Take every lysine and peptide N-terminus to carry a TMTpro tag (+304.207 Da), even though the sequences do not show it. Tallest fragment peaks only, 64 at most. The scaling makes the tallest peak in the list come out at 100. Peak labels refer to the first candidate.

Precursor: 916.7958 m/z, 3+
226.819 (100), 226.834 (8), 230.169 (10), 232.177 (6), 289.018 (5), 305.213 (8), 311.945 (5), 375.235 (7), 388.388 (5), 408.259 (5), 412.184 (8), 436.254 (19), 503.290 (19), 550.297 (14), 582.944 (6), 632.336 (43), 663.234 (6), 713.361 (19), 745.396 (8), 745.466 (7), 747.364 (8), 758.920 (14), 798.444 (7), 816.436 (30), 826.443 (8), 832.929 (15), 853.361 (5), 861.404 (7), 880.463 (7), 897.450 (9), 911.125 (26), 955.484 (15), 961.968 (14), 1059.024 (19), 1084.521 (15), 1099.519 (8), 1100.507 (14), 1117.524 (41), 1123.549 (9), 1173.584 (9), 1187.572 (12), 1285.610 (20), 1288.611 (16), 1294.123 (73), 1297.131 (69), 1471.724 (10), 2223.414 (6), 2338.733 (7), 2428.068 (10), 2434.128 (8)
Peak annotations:
| m/z | ion |
|---|---|
| 375.235 | y3 |
| 503.290 | y4 |
| 632.336 | y5 |
| 747.364 | y6 |
| 861.404 | y7 |
| 1117.524 | y9 |
| 832.929 | y11++ |
| 897.450 | y12++ |
| 961.968 | y13++ |
| 436.254 | b1 |
| 550.297 | b2 |
| 713.361 | b3 |
| 826.443 | b4 |
| 955.484 | b5 |
| 1084.521 | b6 |
| 758.920 | b7++ |
| 816.436 | b8++ |
| 880.463 | b9++ |
| 1059.024 | b12++ |
| 1123.549 | b13++ |
| 1187.572 | b14++ |
| 1099.519 | y9-H2O |
| 1100.507 | y9-NH3 |
| 408.259 | a1 |
| 798.444 | a4 |
| 911.125 | p-NH3+++ |
| 305.213 | cleaved tag |
Putative peptide: MNYLEEKDQQNDEQVTR, secure
Modifications: only the fixed ones | Theoretical neutral mass: 2747.3682 Da | Error: -0.9 ppm | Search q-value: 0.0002 | Organism: Bdellovibrio bacteriovorus | Measured neutral mass: 2747.366 Da | Order taken from the database: V15-R17

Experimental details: Sample source (organism): Bdellovibrio bacteriovorus HD100. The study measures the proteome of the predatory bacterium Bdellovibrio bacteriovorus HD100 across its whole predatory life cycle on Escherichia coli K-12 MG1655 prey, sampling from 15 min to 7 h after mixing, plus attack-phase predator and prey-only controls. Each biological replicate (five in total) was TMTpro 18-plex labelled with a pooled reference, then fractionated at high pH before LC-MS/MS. The sample: strain: HD100 and K-12 MG1655; material: cell pellet; genotype: wild type; medium: Ca/HEPES buffer. The proteins underwent trypsin digestion. What were the spectra measured on? Orbitrap Fusion Lumos.